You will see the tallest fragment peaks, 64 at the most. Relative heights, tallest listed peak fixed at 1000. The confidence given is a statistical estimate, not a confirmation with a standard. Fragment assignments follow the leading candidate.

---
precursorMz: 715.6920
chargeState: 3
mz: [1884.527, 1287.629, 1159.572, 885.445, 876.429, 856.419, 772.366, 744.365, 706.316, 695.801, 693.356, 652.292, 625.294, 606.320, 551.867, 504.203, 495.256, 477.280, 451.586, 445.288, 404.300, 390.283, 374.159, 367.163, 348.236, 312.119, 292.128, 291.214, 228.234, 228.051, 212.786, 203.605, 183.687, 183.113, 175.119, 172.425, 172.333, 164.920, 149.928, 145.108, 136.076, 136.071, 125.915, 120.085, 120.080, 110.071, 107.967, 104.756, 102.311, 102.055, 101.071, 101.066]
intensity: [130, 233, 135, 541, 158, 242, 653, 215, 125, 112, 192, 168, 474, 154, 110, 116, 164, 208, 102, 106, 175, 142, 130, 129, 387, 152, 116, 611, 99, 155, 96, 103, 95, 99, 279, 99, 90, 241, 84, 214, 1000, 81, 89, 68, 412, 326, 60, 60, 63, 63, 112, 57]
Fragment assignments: {"y1+ +K(itraq4)": 291.214, "y2+ +G": 348.236, "y3+ +E": 477.280, "y4+ +E": 606.320, "y5+ +S": 693.356, "y6+ +Y": 856.419, "b4+": 625.294, "b5+ +F": 772.366, "b6+ +I": 885.445, "a5+": 744.365, "int YQ": 292.128, "imm(Q)": 101.071, "imm(E)": 102.055, "imm(F)": 120.080, "imm(Y)": 136.076, "intact tag": 145.108}
Leading candidate: (itraq4)-YTTDFIYQLYSEEGK(itraq4), probability 99%
Modified residues: an iTRAQ 4-plex tag on the N-terminus and an iTRAQ 4-plex tag on K15; Molecular formula: C94[13C]6H145N19[15N]2O31; Error: -0.7 ppm; Share of listed intensity explained: 55%; Bonds covered: 9 of 14; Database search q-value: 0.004; Taxon: Mus musculus; Observed mass: 2144.054 Da; Peptide ends: one end was not made by the enzyme; Order taken from the database: Y1-D4, Y7-L9

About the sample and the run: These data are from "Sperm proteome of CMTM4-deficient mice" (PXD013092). Organism of origin: Mus musculus. Sample details: material: sperm; itraq mix: Cmtm4 knockout and wild type. Protein cleavage by trypsin. Acquisition was done on Q Exactive.